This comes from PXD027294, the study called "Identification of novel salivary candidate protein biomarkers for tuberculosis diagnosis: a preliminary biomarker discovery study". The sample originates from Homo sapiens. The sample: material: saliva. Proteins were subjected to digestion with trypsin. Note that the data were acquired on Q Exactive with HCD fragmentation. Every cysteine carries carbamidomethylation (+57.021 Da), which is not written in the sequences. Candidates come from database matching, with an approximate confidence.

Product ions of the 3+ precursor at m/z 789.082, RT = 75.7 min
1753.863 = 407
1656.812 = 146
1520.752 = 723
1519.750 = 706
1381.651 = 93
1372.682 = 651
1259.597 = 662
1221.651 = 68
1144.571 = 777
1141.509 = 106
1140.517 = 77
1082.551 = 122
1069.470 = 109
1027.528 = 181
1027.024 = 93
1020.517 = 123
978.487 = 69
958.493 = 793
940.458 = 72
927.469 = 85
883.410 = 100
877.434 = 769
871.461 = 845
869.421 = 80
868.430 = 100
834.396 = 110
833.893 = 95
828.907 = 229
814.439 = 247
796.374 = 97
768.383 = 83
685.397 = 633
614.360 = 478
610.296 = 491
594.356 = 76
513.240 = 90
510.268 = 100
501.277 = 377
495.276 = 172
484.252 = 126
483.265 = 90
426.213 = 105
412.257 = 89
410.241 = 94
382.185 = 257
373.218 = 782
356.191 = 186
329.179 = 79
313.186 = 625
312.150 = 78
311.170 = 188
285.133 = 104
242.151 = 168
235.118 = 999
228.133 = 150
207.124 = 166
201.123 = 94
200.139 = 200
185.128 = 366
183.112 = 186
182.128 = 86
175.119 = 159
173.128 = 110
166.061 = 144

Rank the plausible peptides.
ALQVTVPHFLDWSGEALQPTR
Estimated confidence: almost certain

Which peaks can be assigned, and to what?
mz,ion
175.119,y1
373.218,y3
501.277,y4
614.360,y5
685.397,y6
814.439,y7
871.461,y8
958.493,y9
1144.571,y10
1259.597,y11
1372.682,y12
1519.750,y13
1656.812,y14
828.907,y14²⁺
1753.863,y15
877.434,y15²⁺
1027.024,y18²⁺
185.128,b2
313.186,b3
412.257,b4
1221.651,b11
356.191,y3-NH3
483.265,y4-H2O
484.252,y4-NH3
868.430,y15-H2O²⁺
1082.551,y19-NH3²⁺
594.356,b6-H2O
173.128,internal VT-CO
183.112,internal VT-H2O
200.139,internal QV-CO
201.123,internal VT
207.124,internal PH-CO
228.133,internal QV
235.118,internal PH
242.151,internal LQ
285.133,internal HF
311.170,internal QVT-H2O
329.179,internal QVT
382.185,internal PHF
410.241,internal ALQP
610.296,internal PHFLD
796.374,internal PHFLDW
1027.528,y18²⁺ iso1
1520.752,y13 iso1

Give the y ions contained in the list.
y1, y3, y4, y5, y6, y7, y8, y9, y10, y11, y12, y13, y14, y15 and y18.

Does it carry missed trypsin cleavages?
No missed cleavages.

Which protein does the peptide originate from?
BPI fold-containing family B member 2 (BPIFB2, Q8N4F0), residues 48 to 68.